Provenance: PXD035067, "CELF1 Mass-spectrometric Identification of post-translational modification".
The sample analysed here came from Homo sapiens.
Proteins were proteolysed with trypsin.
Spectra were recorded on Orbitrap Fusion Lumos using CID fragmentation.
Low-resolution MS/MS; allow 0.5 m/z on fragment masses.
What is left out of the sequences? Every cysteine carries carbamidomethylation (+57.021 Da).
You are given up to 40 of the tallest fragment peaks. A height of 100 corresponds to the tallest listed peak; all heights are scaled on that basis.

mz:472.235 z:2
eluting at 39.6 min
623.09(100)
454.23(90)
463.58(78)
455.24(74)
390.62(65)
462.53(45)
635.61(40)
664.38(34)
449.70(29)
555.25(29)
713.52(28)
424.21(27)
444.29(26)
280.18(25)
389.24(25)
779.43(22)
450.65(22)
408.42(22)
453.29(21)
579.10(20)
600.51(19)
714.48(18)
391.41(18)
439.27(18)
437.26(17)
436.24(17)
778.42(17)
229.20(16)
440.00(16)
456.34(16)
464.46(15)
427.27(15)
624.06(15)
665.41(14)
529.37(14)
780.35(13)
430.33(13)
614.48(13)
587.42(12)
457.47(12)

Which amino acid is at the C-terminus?
Phenylalanine, F.

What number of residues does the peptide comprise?
The peptide is 7 residues long.

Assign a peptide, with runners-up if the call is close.
IFQFQNF
ID confidence: probable, 90%
Alternative assignments: n/a

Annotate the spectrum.
mz,ion
280.18,y2
389.24,b3
463.58,precursor-18^2
555.25,y4
664.38,b5
665.41,b5+i
778.42,b6

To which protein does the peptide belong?
Pre-rRNA-processing protein TSR1 homolog (TSR1, Q2NL82), residues 527 to 533.

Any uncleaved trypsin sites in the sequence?
None were missed.

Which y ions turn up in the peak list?
y2 and y4.

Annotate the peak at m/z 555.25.
The ion observed at m/z 555.25 is y4. It represents the last 4 residues (FQNF), charge 1+.